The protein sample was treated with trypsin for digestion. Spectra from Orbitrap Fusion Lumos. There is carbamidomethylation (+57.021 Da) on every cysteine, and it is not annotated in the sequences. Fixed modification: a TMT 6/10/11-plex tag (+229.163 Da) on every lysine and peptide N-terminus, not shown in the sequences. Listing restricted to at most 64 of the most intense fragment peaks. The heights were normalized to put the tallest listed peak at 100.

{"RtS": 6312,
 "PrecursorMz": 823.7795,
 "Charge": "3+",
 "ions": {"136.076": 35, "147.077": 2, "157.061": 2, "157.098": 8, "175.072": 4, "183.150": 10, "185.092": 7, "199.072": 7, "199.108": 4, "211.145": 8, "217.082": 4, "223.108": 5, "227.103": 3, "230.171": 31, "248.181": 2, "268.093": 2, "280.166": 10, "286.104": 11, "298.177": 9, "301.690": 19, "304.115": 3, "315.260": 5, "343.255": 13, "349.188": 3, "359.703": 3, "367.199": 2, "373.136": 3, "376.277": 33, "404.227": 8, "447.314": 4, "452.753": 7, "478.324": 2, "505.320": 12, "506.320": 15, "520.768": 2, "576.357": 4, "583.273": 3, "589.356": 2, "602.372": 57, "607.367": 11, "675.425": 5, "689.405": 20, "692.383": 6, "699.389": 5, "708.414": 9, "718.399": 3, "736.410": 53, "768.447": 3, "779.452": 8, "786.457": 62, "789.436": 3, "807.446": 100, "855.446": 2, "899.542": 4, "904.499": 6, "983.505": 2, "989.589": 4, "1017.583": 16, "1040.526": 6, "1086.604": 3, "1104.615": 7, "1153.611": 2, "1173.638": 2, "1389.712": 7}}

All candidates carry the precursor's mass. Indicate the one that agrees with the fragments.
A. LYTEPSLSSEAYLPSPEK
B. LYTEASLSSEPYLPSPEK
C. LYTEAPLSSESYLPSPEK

Answer C: LYTEAPLSSESYLPSPEK. Compare the matched b and y ions: 11 for A, 12 for B and 15 for C.

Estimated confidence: secure
Fragment assignments:
136.076: immonium Y
147.077: internal-SS-28
157.061: internal-SS-18
157.098: internal-PS-28
175.072: internal-SS
183.150: internal-PL-28
185.092: internal-PS
199.072: internal-SE-18
199.108: internal-PE-28
211.145: internal-PL
217.082: internal-SE
227.103: internal-PE
230.171: intact tag
280.166: internal-PLS-18
286.104: internal-SSE-18
298.177: internal-PLS
301.690: y3^2+
304.115: internal-SSE
315.260: a1
343.255: b1
376.277: y1
478.324: a2
505.320: y2
506.320: b2
589.356: b3-18
602.372: y3
607.367: b3
689.405: y4
708.414: a4
718.399: b4-18
736.410: b4
768.447: y5-18
779.452: a5
786.457: y5
789.436: b5-18
807.446: b5
899.542: y6
904.499: b6
989.589: a7
1017.583: b7
1086.604: b8-18
1104.615: b8
1173.638: b9-18
1389.712: b11-18